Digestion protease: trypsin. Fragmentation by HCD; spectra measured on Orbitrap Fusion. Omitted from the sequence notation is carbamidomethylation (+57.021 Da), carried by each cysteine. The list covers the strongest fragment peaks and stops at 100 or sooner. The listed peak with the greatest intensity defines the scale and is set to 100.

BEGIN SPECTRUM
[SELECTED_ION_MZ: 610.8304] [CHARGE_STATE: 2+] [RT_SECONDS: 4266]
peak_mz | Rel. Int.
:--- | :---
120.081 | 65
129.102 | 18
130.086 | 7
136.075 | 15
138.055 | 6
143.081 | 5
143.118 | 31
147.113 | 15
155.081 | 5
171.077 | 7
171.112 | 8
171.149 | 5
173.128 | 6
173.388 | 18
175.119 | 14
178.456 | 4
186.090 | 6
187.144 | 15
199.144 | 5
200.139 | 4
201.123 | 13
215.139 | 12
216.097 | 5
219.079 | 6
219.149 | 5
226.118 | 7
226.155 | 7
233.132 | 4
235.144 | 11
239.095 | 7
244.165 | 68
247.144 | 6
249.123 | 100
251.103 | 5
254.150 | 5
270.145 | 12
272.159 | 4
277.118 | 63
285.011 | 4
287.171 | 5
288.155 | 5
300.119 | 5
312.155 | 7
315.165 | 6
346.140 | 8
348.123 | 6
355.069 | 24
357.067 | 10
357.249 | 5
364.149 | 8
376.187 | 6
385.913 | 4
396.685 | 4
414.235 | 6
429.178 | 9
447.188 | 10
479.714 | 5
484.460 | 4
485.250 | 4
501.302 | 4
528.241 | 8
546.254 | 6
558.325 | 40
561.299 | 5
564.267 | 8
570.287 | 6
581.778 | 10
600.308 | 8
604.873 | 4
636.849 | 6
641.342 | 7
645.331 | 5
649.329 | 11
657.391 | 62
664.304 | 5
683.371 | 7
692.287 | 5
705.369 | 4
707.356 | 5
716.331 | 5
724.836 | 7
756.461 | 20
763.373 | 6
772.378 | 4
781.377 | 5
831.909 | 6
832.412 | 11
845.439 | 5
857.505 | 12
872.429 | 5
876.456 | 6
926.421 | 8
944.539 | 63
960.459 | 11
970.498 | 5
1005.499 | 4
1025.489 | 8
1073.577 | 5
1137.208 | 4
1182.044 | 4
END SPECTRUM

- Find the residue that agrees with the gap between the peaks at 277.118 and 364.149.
  They sit 87.031 apart, and that matches serine (S) (residue mass 87.032).

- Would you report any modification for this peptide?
  No modification to report.

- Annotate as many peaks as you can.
  147.113,y1 +K
244.165,y2 +P
357.249,y3 +I
501.302,y5 +GS
558.325,y6 +G
657.391,y7 +V
756.461,y8 +V
857.505,y9 +T
944.539,y10 +S
1073.577,y11 +E
277.118,b2 +FE
364.149,b3 +S
564.267,b5 +TV
129.102,y1-18
130.086,y1-17
226.155,y2-18
346.140,b3-18
447.188,b4-18
546.254,b5-18
645.331,b6-18
249.123,a2
171.149,VV-28 internal
173.128,TV-28 internal
199.144,VV internal
201.123,TV internal
270.145,STV-18 internal
288.155,STV internal
315.165,GGSI internal
120.081,imm(F)

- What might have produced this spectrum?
  FESTVVGGSIPK - 99%

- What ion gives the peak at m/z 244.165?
  m/z 244.165 = y2; the last 2 residues (PK), charge 1+.